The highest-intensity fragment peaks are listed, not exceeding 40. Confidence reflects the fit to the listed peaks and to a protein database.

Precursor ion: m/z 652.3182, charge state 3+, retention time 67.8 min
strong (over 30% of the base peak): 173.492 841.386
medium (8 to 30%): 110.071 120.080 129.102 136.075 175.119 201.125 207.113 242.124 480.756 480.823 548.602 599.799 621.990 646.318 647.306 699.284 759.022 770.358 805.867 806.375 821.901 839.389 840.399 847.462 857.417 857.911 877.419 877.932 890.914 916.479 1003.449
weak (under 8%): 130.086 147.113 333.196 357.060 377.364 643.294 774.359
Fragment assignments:
ion	m/z
y1	175.119
y8	916.479
y15^2+	821.901
y16^2+	857.417
b2	242.124
b7	699.284
b14^2+	770.358
b15^2+	805.867
b16^2+	841.386
b17^2+	890.914
precursor-H2O^3+	646.318
b15^2+ iso1	806.375
y16^2+ iso1	857.911
Best match: (fo)-GRAPC(cm)AGPSREEELAAVR
Confidence: 0.30

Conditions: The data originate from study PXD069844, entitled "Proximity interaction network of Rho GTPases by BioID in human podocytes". Sample organism: Homo sapiens. Experimental condition: material: immortalized podocytes, streptavidin pulldown; treatment: BioID bait Rac1; genotype: nucleotide-free mutant. The digesting enzyme was trypsin. MS instrument: Orbitrap Fusion.